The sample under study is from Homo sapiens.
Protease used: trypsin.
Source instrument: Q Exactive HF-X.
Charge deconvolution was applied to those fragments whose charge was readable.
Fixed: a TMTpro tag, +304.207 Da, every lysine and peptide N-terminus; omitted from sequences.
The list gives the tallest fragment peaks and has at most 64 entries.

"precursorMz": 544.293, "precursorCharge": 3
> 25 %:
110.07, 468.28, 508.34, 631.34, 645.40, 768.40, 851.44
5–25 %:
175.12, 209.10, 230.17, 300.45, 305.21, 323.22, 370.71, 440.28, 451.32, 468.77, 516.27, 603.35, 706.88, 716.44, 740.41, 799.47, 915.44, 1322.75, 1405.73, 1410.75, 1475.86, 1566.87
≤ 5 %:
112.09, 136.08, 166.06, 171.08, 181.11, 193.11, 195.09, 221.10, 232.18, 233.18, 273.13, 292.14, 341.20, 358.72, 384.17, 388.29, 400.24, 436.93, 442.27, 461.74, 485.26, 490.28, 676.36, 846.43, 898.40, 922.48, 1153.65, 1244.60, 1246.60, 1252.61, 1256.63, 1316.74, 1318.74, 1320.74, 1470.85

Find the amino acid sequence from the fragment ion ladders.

The neutral mass calculated from the precursor m/z 544.293 and charge 3+ is 1629.857 Da.

Start at 19.018 (water plus a proton) and follow the y series from the C-terminus:
y1 451.32: +432.30 = K(+304.21)
y2 508.34: +57.02 = G
y3 645.40: +137.06 = H
y4 716.44: +71.04 = A
Remaining mass between the last y ion and MH+: 914.42 = a gap, left open

Series: b; read from: N-terminus; start: a proton (1.007):
b1 468.28: +467.27 = Y with the terminal +304.21
b2 631.34: +163.06 = Y
b3 768.40: +137.06 = H
b4 915.44: +147.04 = M(+15.99)

The match is YYHM[Oxidation]AHGK (calculated mass 1629.858 Da).

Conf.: almost certain
Ion assignments:
110.07	H immonium
136.08	Y immonium
181.11	int. AH-CO
195.09	int. HG
209.10	int. AH
305.21	cleaved tag
358.72	y4^2
440.28	a1
451.32	y1
468.28	b1
508.34	y2
603.35	a2
631.34	b2
645.40	y3
716.44	y4
740.41	a3
768.40	b3
799.47	y5-CH4SO
851.44	b4-CH4SO
915.44	b4
922.48	b5-CH4SO